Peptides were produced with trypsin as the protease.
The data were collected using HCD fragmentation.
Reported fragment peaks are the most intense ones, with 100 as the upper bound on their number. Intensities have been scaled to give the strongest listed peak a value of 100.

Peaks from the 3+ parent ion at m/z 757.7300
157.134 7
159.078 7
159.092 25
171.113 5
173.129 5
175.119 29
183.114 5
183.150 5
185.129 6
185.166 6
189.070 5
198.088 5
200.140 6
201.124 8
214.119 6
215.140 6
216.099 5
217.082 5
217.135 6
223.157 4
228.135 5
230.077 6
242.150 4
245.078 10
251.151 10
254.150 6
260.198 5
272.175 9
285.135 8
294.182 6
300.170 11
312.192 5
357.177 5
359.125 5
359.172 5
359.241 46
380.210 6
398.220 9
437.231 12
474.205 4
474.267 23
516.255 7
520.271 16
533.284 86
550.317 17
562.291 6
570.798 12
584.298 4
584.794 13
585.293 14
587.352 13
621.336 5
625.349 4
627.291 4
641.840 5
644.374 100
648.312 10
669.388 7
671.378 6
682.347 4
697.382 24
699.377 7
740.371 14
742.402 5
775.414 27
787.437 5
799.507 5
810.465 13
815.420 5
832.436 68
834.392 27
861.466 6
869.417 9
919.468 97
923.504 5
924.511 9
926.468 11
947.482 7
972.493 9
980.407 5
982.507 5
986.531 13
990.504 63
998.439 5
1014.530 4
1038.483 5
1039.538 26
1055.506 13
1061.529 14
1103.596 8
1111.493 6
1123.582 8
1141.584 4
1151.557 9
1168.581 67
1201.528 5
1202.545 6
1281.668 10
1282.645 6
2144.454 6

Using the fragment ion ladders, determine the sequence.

For the precursor at m/z 757.7300 in charge state 3+, the neutral mass is 2270.168 Da.

Series: y; read from: C-terminus; start: water plus a proton (19.018):
y1 175.119: +156.101 = R
y3 359.241: +184.122 = a gap (could be A + L/I, in either order)
y4 474.267: +115.026 = D
y5 587.352: +113.085 = L/I
y6 644.374: +57.022 = G
y7 775.414: +131.040 = M
y8 832.436: +57.022 = G
y9 919.468: +87.032 = S
y10 990.504: +71.036 = A
y11 1103.596: +113.092 = L/I
Spacing between the final y ion and MH+: 1167.58 = a gap, not read here

Stepping through the b ions from the N-terminus, beginning from a proton (1.007):
b2 300.170: +299.163 = a gap (could be L/I + W, in either order)
b4 550.317: +250.147 = a gap (could be H + L/I, in either order)
b5 697.382: +147.065 = F
b6 810.465: +113.083 = L/I
b7 924.511: +114.046 = N
b8 1039.538: +115.027 = D
b9 1168.581: +129.043 = E
b10 1281.668: +113.087 = L/I

Combined: <gap 299.163><gap 250.147>FLNDELASGMGLD<gap 184.122>R. These steps give only the mass of each gap. Read L as L or I.

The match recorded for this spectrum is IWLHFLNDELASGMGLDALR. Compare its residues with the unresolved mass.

- IW: calculated 299.163, observed 299.163
- LH: calculated 250.143, observed 250.147
- AL: calculated 184.121, observed 184.122
Peptide mass: 2270.152 Da (calculated).

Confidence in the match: near certain, 99%
Peak identities: y1 175.119, y3 359.241, y4 474.267, y5 587.352, y5^2 294.182, y6 644.374, y7 775.414, y8 832.436, y9 919.468, y10 990.504, y11 1103.596, b2 300.170, b4 550.317, b5 697.382, b6 810.465, b7 924.511, b8 1039.538, b8^2 520.271, b9 1168.581, b9^2 584.794, b10 1281.668, y10-18 972.493, b9-17 1151.557, b13-17^2 740.371, b15-17^2 834.392, a2 272.175, a5 669.388, int. LA-28 157.134, int. AS 159.078, int. GL 171.113, int. LA 185.129, int. GM 189.070, int. ASG-18 198.088, int. LN-28 200.140, int. ASG 216.099, int. DE-28 217.082, int. LH-28 223.157, int. LN 228.135, int. ND 230.077, int. DE 245.078, int. LH 251.151, int. HF 285.135, int. GLDA 357.177, int. GMGL 359.172, int. LHF 398.220, int. WLH 437.231, int. WLHF 584.298, immonium W 159.092, b9^2 iso1 585.293